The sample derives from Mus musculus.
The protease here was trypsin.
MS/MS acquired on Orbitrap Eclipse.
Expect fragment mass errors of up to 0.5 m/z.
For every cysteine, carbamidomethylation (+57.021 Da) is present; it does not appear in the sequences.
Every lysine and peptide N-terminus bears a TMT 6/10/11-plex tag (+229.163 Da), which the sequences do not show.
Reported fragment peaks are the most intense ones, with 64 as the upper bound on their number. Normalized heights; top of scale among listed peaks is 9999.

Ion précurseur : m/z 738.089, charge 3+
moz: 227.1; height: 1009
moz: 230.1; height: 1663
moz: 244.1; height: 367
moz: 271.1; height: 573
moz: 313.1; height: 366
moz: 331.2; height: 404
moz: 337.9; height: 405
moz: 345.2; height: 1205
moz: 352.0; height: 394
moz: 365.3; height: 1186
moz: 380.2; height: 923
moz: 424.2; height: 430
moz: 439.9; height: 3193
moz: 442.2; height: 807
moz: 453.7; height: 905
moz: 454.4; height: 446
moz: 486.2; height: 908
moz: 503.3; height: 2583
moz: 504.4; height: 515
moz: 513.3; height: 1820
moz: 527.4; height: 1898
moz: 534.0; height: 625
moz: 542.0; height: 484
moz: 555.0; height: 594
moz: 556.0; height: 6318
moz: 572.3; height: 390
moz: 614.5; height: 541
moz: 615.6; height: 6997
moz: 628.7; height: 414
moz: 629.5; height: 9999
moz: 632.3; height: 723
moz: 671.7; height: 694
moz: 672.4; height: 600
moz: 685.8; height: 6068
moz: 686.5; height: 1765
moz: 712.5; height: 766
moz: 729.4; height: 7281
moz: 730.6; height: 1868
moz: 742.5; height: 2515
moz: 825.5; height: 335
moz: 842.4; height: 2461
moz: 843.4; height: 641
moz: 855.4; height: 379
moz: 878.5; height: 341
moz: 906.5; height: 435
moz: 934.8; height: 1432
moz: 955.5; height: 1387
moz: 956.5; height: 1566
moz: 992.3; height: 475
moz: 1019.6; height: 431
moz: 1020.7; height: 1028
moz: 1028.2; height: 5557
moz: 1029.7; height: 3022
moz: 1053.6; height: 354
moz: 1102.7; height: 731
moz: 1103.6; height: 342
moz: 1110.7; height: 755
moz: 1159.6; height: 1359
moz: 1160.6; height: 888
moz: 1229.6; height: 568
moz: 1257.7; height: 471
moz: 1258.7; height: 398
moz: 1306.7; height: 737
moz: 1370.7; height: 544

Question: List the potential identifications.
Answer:
1. DKGFFGFLLPESQIR, 99%

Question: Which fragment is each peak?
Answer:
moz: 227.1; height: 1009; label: ?
moz: 230.1; height: 1663; label: ?
moz: 244.1; height: 367; label: ?
moz: 271.1; height: 573; label: y2-NH3
moz: 313.1; height: 366; label: ?
moz: 331.2; height: 404; label: ?
moz: 337.9; height: 405; label: ?
moz: 345.2; height: 1205; label: b1
moz: 352.0; height: 394; label: ?
moz: 365.3; height: 1186; label: y6++
moz: 380.2; height: 923; label: b3++
moz: 424.2; height: 430; label: ?
moz: 439.9; height: 3193; label: ?
moz: 442.2; height: 807; label: ?
moz: 453.7; height: 905; label: b4++
moz: 454.4; height: 446; label: ?
moz: 486.2; height: 908; label: y4-NH3
moz: 503.3; height: 2583; label: y4
moz: 504.4; height: 515; label: y4 isotope
moz: 513.3; height: 1820; label: ?
moz: 527.4; height: 1898; label: b5++
moz: 534.0; height: 625; label: ?
moz: 542.0; height: 484; label: ?
moz: 555.0; height: 594; label: ?
moz: 556.0; height: 6318; label: b6++
moz: 572.3; height: 390; label: ?
moz: 614.5; height: 541; label: ?
moz: 615.6; height: 6997; label: ?
moz: 628.7; height: 414; label: ?
moz: 629.5; height: 9999; label: b7++
moz: 632.3; height: 723; label: y5
moz: 671.7; height: 694; label: ?
moz: 672.4; height: 600; label: ?
moz: 685.8; height: 6068; label: b8++
moz: 686.5; height: 1765; label: ?
moz: 712.5; height: 766; label: ?
moz: 729.4; height: 7281; label: y6
moz: 730.6; height: 1868; label: y6 isotope
moz: 742.5; height: 2515; label: b9++ or b3-NH3
moz: 825.5; height: 335; label: y7-NH3
moz: 842.4; height: 2461; label: y7
moz: 843.4; height: 641; label: y7 isotope
moz: 855.4; height: 379; label: b11++
moz: 878.5; height: 341; label: ?
moz: 906.5; height: 435; label: b4
moz: 934.8; height: 1432; label: y14++
moz: 955.5; height: 1387; label: y8
moz: 956.5; height: 1566; label: ?
moz: 992.3; height: 475; label: ?
moz: 1019.6; height: 431; label: b14++
moz: 1020.7; height: 1028; label: ?
moz: 1028.2; height: 5557; label: ?
moz: 1029.7; height: 3022; label: ?
moz: 1053.6; height: 354; label: b5
moz: 1102.7; height: 731; label: y9
moz: 1103.6; height: 342; label: y9 isotope
moz: 1110.7; height: 755; label: b6
moz: 1159.6; height: 1359; label: y10
moz: 1160.6; height: 888; label: y10 isotope
moz: 1229.6; height: 568; label: ?
moz: 1257.7; height: 471; label: b7
moz: 1258.7; height: 398; label: b7 isotope
moz: 1306.7; height: 737; label: y11
moz: 1370.7; height: 544; label: b8

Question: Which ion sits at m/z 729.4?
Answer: m/z 729.4, ion y6, the last 6 residues (PESQIR), charge 1+.